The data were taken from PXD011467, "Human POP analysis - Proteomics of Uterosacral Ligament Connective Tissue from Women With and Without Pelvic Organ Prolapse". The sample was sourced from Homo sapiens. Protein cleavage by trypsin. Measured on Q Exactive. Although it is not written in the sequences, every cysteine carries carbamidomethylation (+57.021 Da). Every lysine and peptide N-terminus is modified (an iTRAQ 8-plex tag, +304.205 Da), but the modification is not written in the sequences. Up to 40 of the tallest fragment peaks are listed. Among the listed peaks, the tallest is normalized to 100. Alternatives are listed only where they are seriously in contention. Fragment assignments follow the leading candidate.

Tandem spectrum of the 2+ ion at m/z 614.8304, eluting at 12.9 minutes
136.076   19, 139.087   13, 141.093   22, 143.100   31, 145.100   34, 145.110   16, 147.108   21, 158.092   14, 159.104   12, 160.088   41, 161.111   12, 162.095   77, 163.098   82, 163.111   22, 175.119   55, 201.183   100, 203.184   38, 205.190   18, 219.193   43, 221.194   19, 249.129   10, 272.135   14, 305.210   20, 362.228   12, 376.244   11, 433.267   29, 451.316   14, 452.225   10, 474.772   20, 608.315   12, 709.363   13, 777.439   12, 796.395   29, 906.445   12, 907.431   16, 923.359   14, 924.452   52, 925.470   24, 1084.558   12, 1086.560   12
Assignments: 136.076 [Y immonium], 158.092 [y1-NH3], 175.119 [y1], 272.135 [y2-NH3], 452.225 [y3], 608.315 [y5], 709.363 [y6], 777.439 [b5], 796.395 [y7]
Call: QSTGVYNR - 0.99
Molecular formula: C45[13C]7H85N16[15N]O17
Share of listed intensity explained: 17%
Backbone bonds with an ion: 5 of 7
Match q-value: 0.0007
Source protein: Leiomodin-1 (LMOD1, P29536)
Neutral mass: 1227.646 Da